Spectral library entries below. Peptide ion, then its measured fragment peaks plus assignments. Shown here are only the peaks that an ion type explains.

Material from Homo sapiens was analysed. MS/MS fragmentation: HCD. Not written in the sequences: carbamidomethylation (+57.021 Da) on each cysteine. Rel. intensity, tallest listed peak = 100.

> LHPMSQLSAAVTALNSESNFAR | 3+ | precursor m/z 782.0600
m=120.081 h=100 imm F, m=155.081 h=12 int. TA-H2O, m=171.113 h=14 int. AV, m=173.092 h=14 int. TA, m=173.128 h=37 int. LS-CO,
m=175.119 h=62 y1, m=183.113 h=13 int. LS-H2O, m=200.138 h=12 int. LN-CO, m=201.124 h=32 int. LS, m=228.134 h=27 int. LN,
m=242.150 h=15 int. QL, m=251.150 h=52 b2, m=474.241 h=32 b9-H2O 2+, m=518.764 h=13 b10 2+, m=594.299 h=36 y5,
m=609.823 h=13 b12-H2O 2+, m=723.345 h=30 y6, m=807.414 h=14 b7, m=810.375 h=36 y7, m=907.397 h=12 y8-NH3,
m=924.414 h=75 y8, m=965.485 h=15 b9, m=1036.517 h=50 b10, m=1037.501 h=54 y9, m=1038.524 h=13 y20-H2O 2+,
m=1108.546 h=26 y10, m=1209.584 h=42 y11
P(correct): 99%

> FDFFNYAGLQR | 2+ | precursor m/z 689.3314
m=101.071 h=8 imm Q, m=120.081 h=100 imm F, m=136.076 h=16 imm Y, m=143.118 h=5 int. GL-CO, m=171.113 h=4 int. GL,
m=175.119 h=12 y1, m=235.107 h=12 a2, m=242.150 h=3 int. LQ, m=262.119 h=3 int. FN, m=263.102 h=24 b2,
m=267.148 h=9 int. FF-CO, m=295.143 h=3 int. FF, m=303.176 h=4 y2, m=410.169 h=12 b3, m=473.283 h=15 y4,
m=544.320 h=29 y5, m=707.383 h=22 y6, m=804.398 h=5 y7-NH3, m=821.424 h=39 y7, m=951.460 h=3 y8-NH3,
m=968.493 h=25 y8, m=1115.562 h=12 y9, m=1230.590 h=6 y10
P(correct): 99%